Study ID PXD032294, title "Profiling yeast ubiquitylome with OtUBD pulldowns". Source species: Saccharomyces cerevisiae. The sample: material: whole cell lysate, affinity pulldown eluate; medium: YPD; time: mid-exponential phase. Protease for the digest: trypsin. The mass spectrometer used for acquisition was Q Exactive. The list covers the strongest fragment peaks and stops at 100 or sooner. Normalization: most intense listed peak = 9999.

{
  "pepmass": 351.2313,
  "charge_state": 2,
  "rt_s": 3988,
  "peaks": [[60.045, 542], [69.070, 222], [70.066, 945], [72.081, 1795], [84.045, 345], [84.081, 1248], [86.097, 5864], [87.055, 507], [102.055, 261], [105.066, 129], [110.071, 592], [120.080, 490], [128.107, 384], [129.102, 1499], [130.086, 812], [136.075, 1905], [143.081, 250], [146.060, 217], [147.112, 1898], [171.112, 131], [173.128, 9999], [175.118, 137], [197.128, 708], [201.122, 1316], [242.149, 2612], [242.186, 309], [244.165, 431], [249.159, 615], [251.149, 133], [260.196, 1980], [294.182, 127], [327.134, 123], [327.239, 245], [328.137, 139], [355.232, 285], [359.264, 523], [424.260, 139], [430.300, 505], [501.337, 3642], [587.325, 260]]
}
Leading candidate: SIAAVLK (confident, 99%)
Modified residues: none
Elemental formula: C32H60N8O9
Theoretical neutral mass: 700.4483 Da
Share of listed intensity explained: 81%
Bond coverage: 5 of 6
Protein's organism: Saccharomyces cerevisiae
Neutral mass: 700.448 Da
Residues whose order the peaks leave open: S1-I2
What each peak is:
60.045  a1
72.081  imm. V
84.081  imm. K-NH3
86.097  imm. L/I
129.102  y1-H2O
130.086  y1-NH3
143.081  int. AA
147.112  y1
171.112  int. AV
173.128  a2
201.122  b2
242.149  int. AAV
242.186  y2-H2O
244.165  a3
260.196  y2
355.232  int. IAAV
359.264  y3
430.300  y4
501.337  y5